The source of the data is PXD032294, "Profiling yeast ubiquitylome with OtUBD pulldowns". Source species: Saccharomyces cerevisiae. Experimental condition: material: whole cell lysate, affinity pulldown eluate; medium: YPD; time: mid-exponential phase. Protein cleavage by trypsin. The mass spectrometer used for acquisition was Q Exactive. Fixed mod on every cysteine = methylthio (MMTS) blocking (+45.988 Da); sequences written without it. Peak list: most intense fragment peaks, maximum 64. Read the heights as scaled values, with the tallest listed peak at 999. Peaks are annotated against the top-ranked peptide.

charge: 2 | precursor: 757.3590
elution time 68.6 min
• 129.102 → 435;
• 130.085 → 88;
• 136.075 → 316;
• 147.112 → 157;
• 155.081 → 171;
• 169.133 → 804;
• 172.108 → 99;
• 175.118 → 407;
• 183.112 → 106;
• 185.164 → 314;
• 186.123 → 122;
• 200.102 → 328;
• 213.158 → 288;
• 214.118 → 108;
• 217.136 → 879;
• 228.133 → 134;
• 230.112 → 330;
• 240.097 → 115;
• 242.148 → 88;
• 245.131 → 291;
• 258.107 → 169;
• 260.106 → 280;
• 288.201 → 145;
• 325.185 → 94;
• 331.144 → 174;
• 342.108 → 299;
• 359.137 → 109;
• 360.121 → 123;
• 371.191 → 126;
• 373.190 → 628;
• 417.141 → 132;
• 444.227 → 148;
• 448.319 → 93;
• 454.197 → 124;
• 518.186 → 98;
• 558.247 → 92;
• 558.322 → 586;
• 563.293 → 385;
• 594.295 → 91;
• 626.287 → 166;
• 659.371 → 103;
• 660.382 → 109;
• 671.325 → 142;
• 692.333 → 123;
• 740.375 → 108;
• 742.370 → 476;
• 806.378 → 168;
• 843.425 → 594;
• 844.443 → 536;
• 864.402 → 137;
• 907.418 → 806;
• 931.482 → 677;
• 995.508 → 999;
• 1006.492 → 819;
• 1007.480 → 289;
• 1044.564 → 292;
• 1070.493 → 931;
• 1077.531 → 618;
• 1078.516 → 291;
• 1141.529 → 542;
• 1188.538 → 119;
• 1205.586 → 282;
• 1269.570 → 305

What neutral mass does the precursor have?
First m/z − 1.00728, then × 2: 1512.703 Da.

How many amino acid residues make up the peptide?
It has 12 residues.

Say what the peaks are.
Y immonium	136.075
y(1)+	175.118
a(2)+	217.136
b(2)+	245.131
y(2)+	288.201
internal-MQA	331.144
b(3)+	373.190
b(4)+	444.227
y(4)+	563.293
y(10)-H2O++	626.287
y(5)+	692.333
y(6)+	806.378
y(7)-CH4SO+	843.425
y(7)+	907.418
y(8)-CH4SO+	1006.492
y(8)+	1070.493
y(9)-CH4SO+	1077.531
y(9)+	1141.529
y(10)-CH4SO+	1205.586
y(10)+	1269.570

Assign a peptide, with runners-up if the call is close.
  LMQAYTNEQM(ox)LR	almost certain

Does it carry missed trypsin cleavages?
The peptide contains none.